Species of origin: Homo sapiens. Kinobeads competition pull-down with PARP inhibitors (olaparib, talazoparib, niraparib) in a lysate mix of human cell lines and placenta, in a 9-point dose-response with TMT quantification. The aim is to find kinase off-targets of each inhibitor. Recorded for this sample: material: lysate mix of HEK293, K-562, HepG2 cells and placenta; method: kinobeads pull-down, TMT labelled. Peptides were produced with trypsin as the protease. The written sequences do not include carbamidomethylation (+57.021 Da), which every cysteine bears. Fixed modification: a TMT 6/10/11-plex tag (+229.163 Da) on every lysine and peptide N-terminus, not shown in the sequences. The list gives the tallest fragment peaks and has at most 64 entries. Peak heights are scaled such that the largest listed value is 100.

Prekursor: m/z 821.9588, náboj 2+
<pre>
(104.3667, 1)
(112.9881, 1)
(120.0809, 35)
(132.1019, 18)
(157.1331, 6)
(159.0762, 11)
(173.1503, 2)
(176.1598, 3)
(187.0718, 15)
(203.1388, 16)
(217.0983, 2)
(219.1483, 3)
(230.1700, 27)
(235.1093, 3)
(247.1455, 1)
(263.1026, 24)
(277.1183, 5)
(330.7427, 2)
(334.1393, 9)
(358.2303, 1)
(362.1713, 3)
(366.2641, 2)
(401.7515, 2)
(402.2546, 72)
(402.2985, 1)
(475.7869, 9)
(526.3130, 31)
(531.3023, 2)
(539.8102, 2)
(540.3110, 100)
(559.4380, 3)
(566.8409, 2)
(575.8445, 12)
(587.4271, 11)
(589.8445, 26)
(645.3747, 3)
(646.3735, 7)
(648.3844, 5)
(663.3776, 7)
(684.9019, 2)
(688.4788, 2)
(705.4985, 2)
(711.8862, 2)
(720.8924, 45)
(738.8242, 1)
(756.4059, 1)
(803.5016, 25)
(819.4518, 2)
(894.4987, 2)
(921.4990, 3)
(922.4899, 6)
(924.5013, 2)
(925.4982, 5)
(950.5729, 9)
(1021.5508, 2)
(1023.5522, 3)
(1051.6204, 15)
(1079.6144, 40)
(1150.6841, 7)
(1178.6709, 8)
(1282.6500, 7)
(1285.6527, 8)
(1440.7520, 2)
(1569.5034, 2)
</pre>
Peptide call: KTDFEVFDAL - confident, 99%
PTMs: only the fixed ones | Elemental formula: C71[13C]8H121N13[15N]2O22 | Share of listed intensity explained: 69% | Cleavages seen: 9 of 9 | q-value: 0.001 | Protein match: 5'-AMP-activated protein kinase subunit beta-1 (PRKAB1, Q9Y478) | Taxon: Homo sapiens | Precursor neutral mass: 1641.903 Da
Fragment ions:
imm F	120.0809
y(1)	132.1019
int(DA-CO)	159.0762
int(DA)	187.0718
y(2)	203.1388
int(VF-CO)	219.1483
tag ion	230.1700
int(DF-CO)	235.1093
int(VF)	247.1455
int(DF)	263.1026
int(FE)	277.1183
int(FDA)	334.1393
int(VFD)	362.1713
b(5)-H2O++	531.3023
b(5)++	540.3110
a(1)	559.4380
b(1)	587.4271
b(6)++	589.8445
b(7)++	663.3776
b(2)	688.4788
b(8)-H2O++	711.8862
b(8)++	720.8924
b(9)++	756.4059
b(3)	803.5016
b(4)	950.5729
a(5)	1051.6204
b(5)	1079.6144
a(6)	1150.6841
b(6)	1178.6709